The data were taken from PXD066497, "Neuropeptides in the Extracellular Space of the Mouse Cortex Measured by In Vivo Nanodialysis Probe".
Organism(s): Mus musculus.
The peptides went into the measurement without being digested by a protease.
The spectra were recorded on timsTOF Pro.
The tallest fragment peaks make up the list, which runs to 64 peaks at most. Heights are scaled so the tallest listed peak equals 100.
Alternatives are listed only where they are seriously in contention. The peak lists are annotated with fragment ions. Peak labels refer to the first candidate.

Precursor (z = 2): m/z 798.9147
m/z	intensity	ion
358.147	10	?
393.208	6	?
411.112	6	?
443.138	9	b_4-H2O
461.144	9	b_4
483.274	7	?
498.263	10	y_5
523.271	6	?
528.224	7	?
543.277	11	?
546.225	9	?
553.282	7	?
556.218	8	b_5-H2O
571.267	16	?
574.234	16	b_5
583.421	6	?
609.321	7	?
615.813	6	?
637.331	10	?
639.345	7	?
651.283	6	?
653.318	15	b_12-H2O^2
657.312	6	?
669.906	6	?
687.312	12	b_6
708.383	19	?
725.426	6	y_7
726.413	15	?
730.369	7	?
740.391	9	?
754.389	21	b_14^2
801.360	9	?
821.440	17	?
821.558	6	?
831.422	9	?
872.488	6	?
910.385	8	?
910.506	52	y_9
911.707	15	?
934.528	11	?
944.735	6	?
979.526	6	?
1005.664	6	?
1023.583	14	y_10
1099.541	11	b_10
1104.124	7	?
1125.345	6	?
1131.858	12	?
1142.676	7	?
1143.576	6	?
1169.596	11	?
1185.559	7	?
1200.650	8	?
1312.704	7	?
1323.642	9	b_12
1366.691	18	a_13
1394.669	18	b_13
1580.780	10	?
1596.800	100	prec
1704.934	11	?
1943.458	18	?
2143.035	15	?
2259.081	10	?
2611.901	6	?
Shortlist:
1. ESDELIGQKVSHALA (confidence 99%)
Modifications: none; Monoisotopic mass: 1595.8155 Da; Error: -0.4 ppm; Matched intensity: 43%; Taxon: Mus musculus; Precursor neutral mass: 1595.815 Da